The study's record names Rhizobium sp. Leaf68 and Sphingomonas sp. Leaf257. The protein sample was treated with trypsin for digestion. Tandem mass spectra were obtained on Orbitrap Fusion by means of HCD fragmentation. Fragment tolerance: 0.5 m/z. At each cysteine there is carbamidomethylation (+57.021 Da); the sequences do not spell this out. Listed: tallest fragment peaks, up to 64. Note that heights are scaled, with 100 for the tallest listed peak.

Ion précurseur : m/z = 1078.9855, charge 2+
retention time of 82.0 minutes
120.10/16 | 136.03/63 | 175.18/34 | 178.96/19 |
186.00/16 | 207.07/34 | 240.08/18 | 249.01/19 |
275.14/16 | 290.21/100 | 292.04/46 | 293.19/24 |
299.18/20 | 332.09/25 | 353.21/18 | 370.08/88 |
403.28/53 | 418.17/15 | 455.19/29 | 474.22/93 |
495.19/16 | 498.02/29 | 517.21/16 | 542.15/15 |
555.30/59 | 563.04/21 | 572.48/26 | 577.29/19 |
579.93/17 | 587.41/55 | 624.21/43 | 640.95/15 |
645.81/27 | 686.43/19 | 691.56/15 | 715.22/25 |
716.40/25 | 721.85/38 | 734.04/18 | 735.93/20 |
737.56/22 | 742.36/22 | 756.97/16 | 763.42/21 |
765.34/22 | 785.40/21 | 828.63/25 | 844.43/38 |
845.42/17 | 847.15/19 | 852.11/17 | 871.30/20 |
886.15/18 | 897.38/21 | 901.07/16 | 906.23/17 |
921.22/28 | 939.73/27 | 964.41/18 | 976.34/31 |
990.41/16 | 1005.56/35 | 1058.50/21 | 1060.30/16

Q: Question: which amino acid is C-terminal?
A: Arginine, symbol R.

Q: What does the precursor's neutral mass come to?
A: 2155.956 Da, where the mass equals 2 times (m/z − 1.00728).

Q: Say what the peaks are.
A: y1 at 175.18; y2 at 290.21; y3 at 403.28; y4 at 474.22; y5 at 587.41; y7 at 844.43; y12++ at 686.43; y13++ at 721.85; y17++ at 976.34; b1 at 207.07; b2 at 370.08; b3 at 498.02; b4 at 555.30; b5 at 715.22; a1 at 178.96; imm. Y at 136.03; y7 13C at 845.42

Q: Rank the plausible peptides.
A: [Carbamyl]-YYQGCAPSDEVEQLAIDR [0.90]

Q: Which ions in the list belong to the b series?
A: b1, b2, b3, b4 and b5.

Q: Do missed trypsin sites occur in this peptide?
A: None.